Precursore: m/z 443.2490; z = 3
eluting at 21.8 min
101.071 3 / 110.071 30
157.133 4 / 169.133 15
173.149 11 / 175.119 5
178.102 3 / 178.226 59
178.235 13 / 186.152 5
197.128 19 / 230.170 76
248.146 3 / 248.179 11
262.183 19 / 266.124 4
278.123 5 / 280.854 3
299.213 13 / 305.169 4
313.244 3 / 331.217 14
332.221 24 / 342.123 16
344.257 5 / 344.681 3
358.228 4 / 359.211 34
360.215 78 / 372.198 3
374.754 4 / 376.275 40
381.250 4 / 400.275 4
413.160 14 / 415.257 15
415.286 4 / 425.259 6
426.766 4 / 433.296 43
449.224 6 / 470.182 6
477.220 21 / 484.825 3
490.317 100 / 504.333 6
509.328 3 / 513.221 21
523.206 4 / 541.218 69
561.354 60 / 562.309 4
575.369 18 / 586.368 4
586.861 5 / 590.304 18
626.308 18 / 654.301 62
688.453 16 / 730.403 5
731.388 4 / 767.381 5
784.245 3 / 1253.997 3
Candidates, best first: {"M(+15.99)GHAGAIIAGGK(+229.16)": "weak", "MGH(+15.99)AGAIIAGGK(+229.16)": "very weak"}
Same sequence; the site is what is uncertain.
Organism: Rattus norvegicus
Annotation, assuming the first:
490.317  y3
230.170  cleaved tag
541.218  b6
654.301  b7
561.354  y4
433.296  y2
376.275  y1
110.071  H immonium
477.220  b6-CH4SO
513.221  a6
626.308  a7
590.304  b7-CH4SO
342.123  b3
413.160  b4
470.182  b5
767.381  b8
278.123  b3-CH4SO
415.286  y2-H2O
266.124  internal GHA
523.206  b6-H2O

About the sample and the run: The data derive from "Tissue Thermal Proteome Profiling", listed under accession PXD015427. Sample from Rattus norvegicus. Digest: trypsin. Setup: Q Exactive, HCD.